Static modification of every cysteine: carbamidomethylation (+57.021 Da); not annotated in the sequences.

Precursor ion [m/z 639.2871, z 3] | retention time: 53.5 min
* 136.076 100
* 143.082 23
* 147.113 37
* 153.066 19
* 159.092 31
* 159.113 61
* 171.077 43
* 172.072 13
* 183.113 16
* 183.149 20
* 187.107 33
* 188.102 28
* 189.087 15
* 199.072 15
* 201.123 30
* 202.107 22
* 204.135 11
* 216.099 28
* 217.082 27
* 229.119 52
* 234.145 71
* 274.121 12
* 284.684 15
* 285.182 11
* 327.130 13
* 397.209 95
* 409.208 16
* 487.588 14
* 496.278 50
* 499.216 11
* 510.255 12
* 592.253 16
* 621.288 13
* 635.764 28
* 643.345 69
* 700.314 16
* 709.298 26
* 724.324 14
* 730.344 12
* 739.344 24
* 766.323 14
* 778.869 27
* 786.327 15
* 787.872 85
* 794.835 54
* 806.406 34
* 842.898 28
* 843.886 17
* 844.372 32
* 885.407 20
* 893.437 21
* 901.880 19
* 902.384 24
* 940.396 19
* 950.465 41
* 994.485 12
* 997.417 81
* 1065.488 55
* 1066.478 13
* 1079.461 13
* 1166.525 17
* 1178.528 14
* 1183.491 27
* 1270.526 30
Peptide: LDVGNFSWGSECCTRK (confidence 99%)
Precursor error: +2.2 ppm
Intensity explained: 30%
Cleavages seen: 11 of 15
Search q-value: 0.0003
Protein match: Small ribosomal subunit protein eS8 (Rps8, P62242)
Location: 60-75
Order not shown by the fragments: S10-E11, C12-R15
Annotated peaks:
* 136.076 100 "?"
* 143.082 23 "?"
* 147.113 37 "y1"
* 153.066 19 "?"
* 159.092 31 "imm. W"
* 159.113 61 "?"
* 171.077 43 "?"
* 172.072 13 "?"
* 183.113 16 "?"
* 183.149 20 "?"
* 187.107 33 "?"
* 188.102 28 "?"
* 189.087 15 "?"
* 199.072 15 "?"
* 201.123 30 "a2"
* 202.107 22 "?"
* 204.135 11 "?"
* 216.099 28 "?"
* 217.082 27 "?"
* 229.119 52 "b2"
* 234.145 71 "?"
* 274.121 12 "?"
* 284.684 15 "?"
* 285.182 11 "?"
* 327.130 13 "?"
* 397.209 95 "?"
* 409.208 16 "?"
* 487.588 14 "?"
* 496.278 50 "?"
* 499.216 11 "y8^2+"
* 510.255 12 "?"
* 592.253 16 "y9^2+"
* 621.288 13 "?"
* 635.764 28 "y10^2+"
* 643.345 69 "?"
* 700.314 16 "?"
* 709.298 26 "y11^2+"
* 724.324 14 "y5"
* 730.344 12 "?"
* 739.344 24 "?"
* 766.323 14 "y12^2+"
* 778.869 27 "?"
* 786.327 15 "y13-17^2+"
* 787.872 85 "?"
* 794.835 54 "y13^2+"
* 806.406 34 "?"
* 842.898 28 "?"
* 843.886 17 "?"
* 844.372 32 "y14^2+"
* 885.407 20 "?"
* 893.437 21 "?"
* 901.880 19 "y15^2+"
* 902.384 24 "y15^2+ isotope"
* 940.396 19 "y7"
* 950.465 41 "?"
* 994.485 12 "?"
* 997.417 81 "y8"
* 1065.488 55 "?"
* 1066.478 13 "?"
* 1079.461 13 "?"
* 1166.525 17 "?"
* 1178.528 14 "?"
* 1183.491 27 "y9"
* 1270.526 30 "y10"

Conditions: This one is from Mus musculus. Digested with trypsin. Peptides were fragmented with HCD and the spectra were recorded on Q Exactive HF.